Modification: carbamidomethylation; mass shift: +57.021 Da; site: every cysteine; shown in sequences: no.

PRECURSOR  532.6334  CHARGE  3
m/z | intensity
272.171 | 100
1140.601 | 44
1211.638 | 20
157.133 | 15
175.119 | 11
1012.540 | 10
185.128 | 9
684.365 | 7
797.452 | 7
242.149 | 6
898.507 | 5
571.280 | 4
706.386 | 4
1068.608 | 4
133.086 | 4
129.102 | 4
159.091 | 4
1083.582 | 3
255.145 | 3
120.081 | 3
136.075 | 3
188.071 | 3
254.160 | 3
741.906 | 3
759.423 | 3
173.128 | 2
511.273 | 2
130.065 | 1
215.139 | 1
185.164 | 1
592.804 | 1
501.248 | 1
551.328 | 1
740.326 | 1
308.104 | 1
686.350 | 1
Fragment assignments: y2 272.171 | a2 157.133 | y1 175.119 | b2 185.128 | b3 242.149 | y13++ 706.386 | y9 1068.608 | y2-NH3 255.145 | y2-H2O 254.160 | y14++ 741.906 | int(TI) 215.139
Plausible peptides:
#1 LAGANTIIAIDRDPR, probability 0.90
Modifications: none
Matched intensity: 54%
Cleavages seen: 6 of 14
Measured neutral mass: 1594.878 Da
Order not shown by the fragments: A4-T6, I7-D13

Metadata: Digested with trypsin. Fragmentation was carried out by HCD, with Q Exactive as the instrument.